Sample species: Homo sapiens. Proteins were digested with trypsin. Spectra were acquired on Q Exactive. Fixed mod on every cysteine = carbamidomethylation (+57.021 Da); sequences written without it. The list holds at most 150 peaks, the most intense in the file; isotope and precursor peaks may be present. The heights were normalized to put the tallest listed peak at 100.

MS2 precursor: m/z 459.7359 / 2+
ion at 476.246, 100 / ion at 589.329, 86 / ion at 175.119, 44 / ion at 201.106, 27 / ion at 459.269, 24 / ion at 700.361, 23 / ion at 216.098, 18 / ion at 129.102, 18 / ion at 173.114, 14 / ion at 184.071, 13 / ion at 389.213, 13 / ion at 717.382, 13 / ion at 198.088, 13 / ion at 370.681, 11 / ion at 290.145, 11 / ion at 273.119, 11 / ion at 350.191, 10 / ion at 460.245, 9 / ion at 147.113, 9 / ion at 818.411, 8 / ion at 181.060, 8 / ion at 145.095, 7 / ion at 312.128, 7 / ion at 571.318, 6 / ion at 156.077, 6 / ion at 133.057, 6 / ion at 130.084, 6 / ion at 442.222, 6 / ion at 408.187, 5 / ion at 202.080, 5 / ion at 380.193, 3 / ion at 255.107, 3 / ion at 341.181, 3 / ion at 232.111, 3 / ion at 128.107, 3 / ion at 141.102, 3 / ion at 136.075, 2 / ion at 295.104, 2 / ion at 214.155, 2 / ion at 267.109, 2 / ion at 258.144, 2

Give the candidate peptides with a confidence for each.
GGSQLSVDR (99%)

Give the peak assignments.
175.119: y1
184.071: b3-H2O
198.088: int(SQ-H2O)
202.080: b3
216.098: int(SQ)
273.119: y2-NH3
290.145: y2
312.128: b4-H2O
350.191: y6-H2O^2+
389.213: y3
476.246: y4
571.318: y5-H2O
589.329: y5
700.361: y6-NH3
717.382: y6